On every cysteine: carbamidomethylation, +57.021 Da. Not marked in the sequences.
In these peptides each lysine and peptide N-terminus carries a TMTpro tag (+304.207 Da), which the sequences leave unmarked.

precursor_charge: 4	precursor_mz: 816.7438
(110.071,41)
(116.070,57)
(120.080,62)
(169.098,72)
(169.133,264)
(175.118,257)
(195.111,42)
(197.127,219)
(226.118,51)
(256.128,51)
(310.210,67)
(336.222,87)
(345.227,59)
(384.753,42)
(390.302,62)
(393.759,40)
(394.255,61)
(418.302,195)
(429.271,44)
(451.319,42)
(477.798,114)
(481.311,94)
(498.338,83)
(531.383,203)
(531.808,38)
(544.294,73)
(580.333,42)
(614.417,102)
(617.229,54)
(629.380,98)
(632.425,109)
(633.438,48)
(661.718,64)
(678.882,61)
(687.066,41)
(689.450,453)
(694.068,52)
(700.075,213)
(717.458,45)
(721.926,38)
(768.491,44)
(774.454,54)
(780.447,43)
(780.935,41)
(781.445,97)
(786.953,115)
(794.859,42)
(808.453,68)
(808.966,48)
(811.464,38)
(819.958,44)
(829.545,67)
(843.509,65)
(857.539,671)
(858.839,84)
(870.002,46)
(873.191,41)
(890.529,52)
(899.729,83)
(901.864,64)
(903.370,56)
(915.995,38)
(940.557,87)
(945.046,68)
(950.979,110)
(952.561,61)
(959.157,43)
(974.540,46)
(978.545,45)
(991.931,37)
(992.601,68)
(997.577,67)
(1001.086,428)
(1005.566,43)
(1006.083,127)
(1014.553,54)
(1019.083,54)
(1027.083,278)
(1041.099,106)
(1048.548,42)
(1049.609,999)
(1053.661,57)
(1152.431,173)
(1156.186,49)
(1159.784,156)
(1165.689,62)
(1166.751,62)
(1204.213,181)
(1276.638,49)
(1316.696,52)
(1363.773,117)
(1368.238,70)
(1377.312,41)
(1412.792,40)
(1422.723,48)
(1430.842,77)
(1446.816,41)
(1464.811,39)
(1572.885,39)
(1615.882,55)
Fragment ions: internal PA at 169.098 | internal PV-CO at 169.133 | y1 at 175.118 | internal PP at 195.111 | internal PV at 197.127 | internal GPA at 226.118 | internal TGP at 256.128 | internal PVL at 310.210 | a1 at 390.302 | b1 at 418.302 | y4-NH3 at 481.311 | y4 at 498.338 | b2 at 531.383 | b3-H2O at 614.417 | y5 at 629.380 | b3 at 632.425 | b4 at 689.450 | y20+++ at 700.075 | b5-H2O at 768.491 | a6 at 829.545 | y7 at 843.509 | b6 at 857.539 | y8 at 940.557 | y18++ at 952.561 | y9 at 997.577 | y19++ at 1001.086 | y20-NH3++ at 1041.099 | y20++ at 1049.609 | b8 at 1053.661 | b9 at 1166.751 | y23++ at 1204.213 | y13 at 1363.773 | y14-H2O at 1446.816 | y14 at 1464.811
Best candidate: IITGPAPVLPPAALR[Dimethyl]TPTPAGPTIMPLIR (85%)
Modifications: dimethylation on R15
Theoretical neutral mass: 3262.9528 Da
Mass error: -2.0 ppm
Explained intensity: 58%
Backbone bonds with an ion: 17 of 28
Observed mass: 3262.946 Da

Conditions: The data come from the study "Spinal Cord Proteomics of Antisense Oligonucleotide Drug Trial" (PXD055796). The sample analysed here came from Homo sapiens. Recorded for this sample: run type: fraction series; material: spinal cord tissue; extract: high-pH reversed-phase peptide fraction; fraction: 57. Protease: trypsin. Instrument = Orbitrap Astral; fragmentation = HCD.